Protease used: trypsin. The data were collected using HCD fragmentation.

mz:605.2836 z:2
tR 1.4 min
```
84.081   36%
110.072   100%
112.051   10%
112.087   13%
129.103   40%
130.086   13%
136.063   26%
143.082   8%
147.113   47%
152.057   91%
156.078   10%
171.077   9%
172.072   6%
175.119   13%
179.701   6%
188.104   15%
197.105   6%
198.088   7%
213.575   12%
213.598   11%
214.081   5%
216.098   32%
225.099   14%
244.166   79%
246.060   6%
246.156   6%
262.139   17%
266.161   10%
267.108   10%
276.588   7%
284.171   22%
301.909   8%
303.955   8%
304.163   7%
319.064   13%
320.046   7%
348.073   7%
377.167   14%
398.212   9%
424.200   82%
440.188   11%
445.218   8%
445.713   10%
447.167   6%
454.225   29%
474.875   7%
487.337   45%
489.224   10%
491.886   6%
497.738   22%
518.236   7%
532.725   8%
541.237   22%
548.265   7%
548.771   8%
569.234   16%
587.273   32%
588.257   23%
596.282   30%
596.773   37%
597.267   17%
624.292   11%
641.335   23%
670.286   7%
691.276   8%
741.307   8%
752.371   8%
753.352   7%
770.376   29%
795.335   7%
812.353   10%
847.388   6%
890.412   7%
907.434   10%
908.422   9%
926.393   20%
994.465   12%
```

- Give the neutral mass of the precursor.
  Result 1208.553 Da; calc: (m/z − 1.00728) × 2.

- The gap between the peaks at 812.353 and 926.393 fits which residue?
  gap=114.040; residue=asparagine (N); residue mass=114.043

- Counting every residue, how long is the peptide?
  Number of residues: 11.

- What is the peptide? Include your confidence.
  NTSHETAANHK (confidence 99%)

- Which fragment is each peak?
  84.08 -> immonium K-NH3; 110.07 -> immonium H; 129.10 -> y1-H2O; 130.09 -> y1-NH3; 143.08 -> AA internal; 147.11 -> y1; 188.10 -> a2; 197.11 -> SH-CO internal; 198.09 -> b2-H2O; 216.10 -> b2; 225.10 -> SH internal; 262.14 -> y5-NH3^2; 266.16 -> y2-H2O; 267.11 -> HE internal; 284.17 -> y2; 398.21 -> y3; 440.19 -> b4; 445.22 -> y8-H2O^2; 445.71 -> y8-NH3^2; 454.23 -> y8^2; 489.22 -> y9-NH3^2; 497.74 -> y9^2; 541.24 -> a5; 548.27 -> y10^2; 548.77 -> y10^2 M+1; 569.23 -> b5; 596.28 -> p-H2O^2; 596.77 -> p-NH3^2; 641.34 -> y6; 670.29 -> b6; 741.31 -> b7; 752.37 -> y7-H2O; 753.35 -> y7-NH3; 770.38 -> y7; 795.34 -> b8-NH3; 812.35 -> b8; 890.41 -> y8-NH3; 907.43 -> y8; 926.39 -> b9; 994.47 -> y9

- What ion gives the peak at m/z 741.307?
  Ion: b7. m/z: 741.307. Corresponds to the first 7 residues (NTSHETA), charge 1+.

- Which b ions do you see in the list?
  b2, b4, b5, b6, b7, b8 and b9.